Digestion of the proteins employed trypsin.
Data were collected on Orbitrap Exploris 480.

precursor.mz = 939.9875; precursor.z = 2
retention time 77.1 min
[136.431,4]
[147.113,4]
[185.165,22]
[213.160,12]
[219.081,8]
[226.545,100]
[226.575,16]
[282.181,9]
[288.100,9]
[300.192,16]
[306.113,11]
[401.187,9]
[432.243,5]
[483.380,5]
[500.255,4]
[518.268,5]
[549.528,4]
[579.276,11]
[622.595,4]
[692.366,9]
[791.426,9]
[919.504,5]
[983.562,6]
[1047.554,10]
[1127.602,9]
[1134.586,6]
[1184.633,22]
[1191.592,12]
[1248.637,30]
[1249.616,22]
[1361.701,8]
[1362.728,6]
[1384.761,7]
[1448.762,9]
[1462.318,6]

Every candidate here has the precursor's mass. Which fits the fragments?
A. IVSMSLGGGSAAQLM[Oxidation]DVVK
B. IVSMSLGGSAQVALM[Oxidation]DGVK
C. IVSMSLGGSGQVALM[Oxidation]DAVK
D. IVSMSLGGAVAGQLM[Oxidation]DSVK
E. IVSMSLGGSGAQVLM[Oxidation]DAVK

Option E. Number of matched b and y ions: 10 for A, 10 for B, 13 for C, 9 for D and 15 for E.

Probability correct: 0.99
Fragment annotation: y1 147.113 | a2 185.165 | b2 213.160 | int(SM) 219.081 | b3-H2O 282.181 | int(SMS-H2O) 288.100 | b3 300.192 | int(SMS) 306.113 | y4 432.243 | b5-H2O 500.255 | b5 518.268 | y5 579.276 | y6 692.366 | y7 791.426 | y8 919.504 | y10 1047.554 | y12-CH4SO 1127.602 | y11 1134.586 | y13-CH4SO 1184.633 | y12 1191.592 | y13 1248.637 | y14 1361.701 | y15 1448.762